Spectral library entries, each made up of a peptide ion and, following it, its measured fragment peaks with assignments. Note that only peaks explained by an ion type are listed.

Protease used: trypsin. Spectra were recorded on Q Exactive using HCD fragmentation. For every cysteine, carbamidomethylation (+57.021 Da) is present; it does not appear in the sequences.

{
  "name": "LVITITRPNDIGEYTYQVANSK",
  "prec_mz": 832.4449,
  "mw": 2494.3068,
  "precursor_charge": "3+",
  "Mz": [185.165, 187.072, 187.144, 197.129, 200.139, 213.160, 215.139, 216.134, 228.134, 234.145, 237.123, 247.108, 265.118, 286.140, 292.129, 296.197, 314.208, 326.244, 327.130, 331.161, 348.188, 393.178, 402.197, 409.281, 419.225, 427.292, 518.294, 629.327, 646.352, 797.522, 809.415, 910.465, 978.479, 1085.545, 1123.649, 1142.085, 1259.589, 1260.602],
  "ab": [1000, 86, 100, 81, 31, 682, 171, 53, 47, 183, 79, 34, 74, 31, 81, 33, 38, 41, 54, 82, 195, 36, 37, 81, 291, 56, 127, 58, 66, 31, 81, 69, 37, 51, 53, 83, 32, 33],
  "assignment": ["a2+", "int. GE", "int. IT-CO", "int. IT-H2O", "int. QV-CO", "b2+", "int. IT", "y2-H2O+", "int. QV", "y2+", "int. YT-CO", "int. YT-H2O", "int. YT", "int. DIG", "int. YQ", "int. VIT-H2O", "int. VIT", "b3+", "int. PND", "y3-NH3+", "y3+", "int. TYQ", "y4-NH3+", "b4-H2O+", "y4+", "b4+", "y5+", "y6-NH3+", "y6+", "b7+", "y7+", "y8+", "y17++", "y19++", "b10+", "y20++", "y11+", "y11+ 13C"]
}
How sure: near certain

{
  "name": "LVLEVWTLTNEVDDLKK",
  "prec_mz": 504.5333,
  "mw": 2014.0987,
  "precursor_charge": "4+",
  "Mz": [147.113, 159.092, 185.165, 187.144, 197.128, 201.123, 211.108, 213.160, 215.139, 216.098, 226.082, 229.118, 242.187, 243.134, 244.093, 257.198, 275.208, 286.155, 326.243, 330.130, 342.202, 345.140, 388.292, 427.292, 441.272, 455.286, 472.241, 522.765, 531.278, 554.356, 587.819, 618.347, 717.413, 846.454, 960.501, 1061.552],
  "ab": [257, 1000, 807, 633, 92, 212, 45, 594, 490, 200, 72, 97, 64, 490, 99, 42, 163, 82, 136, 61, 290, 77, 135, 49, 48, 147, 42, 42, 135, 43, 57, 202, 177, 109, 105, 141],
  "assignment": ["y1+", "immonium W", "a2+", "int. TL-CO", "int. TL-H2O", "int. EV-CO", "int. EV-H2O", "b2+", "int. TL", "int. TN", "int. NE-H2O", "int. EV", "int. LK", "int. LE", "int. NE", "y2-H2O+", "y2+", "int. VW", "b3+", "int. VDD", "int. VLE", "int. TNE", "y3+", "a4+", "int. VLEV", "b4+", "y8-NH3++", "y9-NH3++", "y9++", "b5+", "y10++", "y5+", "y6+", "y7+", "y8+", "y9+"]
}
How sure: near certain

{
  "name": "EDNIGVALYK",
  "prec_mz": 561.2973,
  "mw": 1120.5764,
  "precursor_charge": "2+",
  "Mz": [84.045, 84.081, 86.097, 87.056, 88.040, 102.055, 129.102, 130.086, 136.076, 147.113, 217.082, 227.066, 228.134, 245.077, 292.165, 310.176, 341.109, 341.218, 359.120, 423.260, 494.297, 650.387],
  "ab": [312, 266, 1000, 242, 71, 262, 378, 197, 229, 390, 89, 285, 366, 163, 66, 385, 367, 113, 128, 79, 121, 318],
  "assignment": ["immonium E-H2O", "immonium K-NH3", "immonium L/I", "immonium N", "immonium D", "a1+", "y1-H2O+", "y1-NH3+", "immonium Y", "y1+", "a2+", "b2-H2O+", "int. GVA", "b2+", "y2-H2O+", "y2+", "b3-H2O+", "int. IGVA", "b3+", "y3+", "y4+", "y6+"]
}
How sure: near certain

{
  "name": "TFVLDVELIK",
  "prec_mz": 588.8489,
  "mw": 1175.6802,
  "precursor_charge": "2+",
  "Mz": [84.045, 84.081, 86.097, 102.055, 120.081, 129.102, 130.087, 147.113, 185.165, 187.108, 199.181, 201.123, 213.160, 215.103, 215.139, 219.149, 221.129, 227.175, 229.118, 243.134, 247.144, 249.123, 260.197, 328.187, 342.202, 344.145, 348.192, 373.281, 457.230, 502.324, 601.398, 716.419, 829.504, 928.571],
  "ab": [91, 113, 493, 52, 412, 160, 55, 128, 106, 41, 39, 38, 43, 37, 24, 51, 1000, 21, 50, 25, 21, 393, 48, 43, 37, 59, 43, 37, 83, 20, 27, 47, 59, 50],
  "assignment": ["immonium E-H2O", "immonium K-NH3", "immonium L/I", "immonium E", "immonium F", "y1-H2O+", "y1-NH3+", "y1+", "int. VL-CO", "int. DV-CO", "int. LI-CO", "int. LD-CO", "int. VL", "int. DV", "int. EL-CO", "int. FV-CO", "a2+", "int. LI", "int. LD", "int. EL", "int. FV", "b2+", "y2+", "int. VLD", "int. VEL", "int. DVE", "b3+", "y3+", "int. LDVE", "y4+", "y5+", "y6+", "y7+", "y8+"]
}
How sure: near certain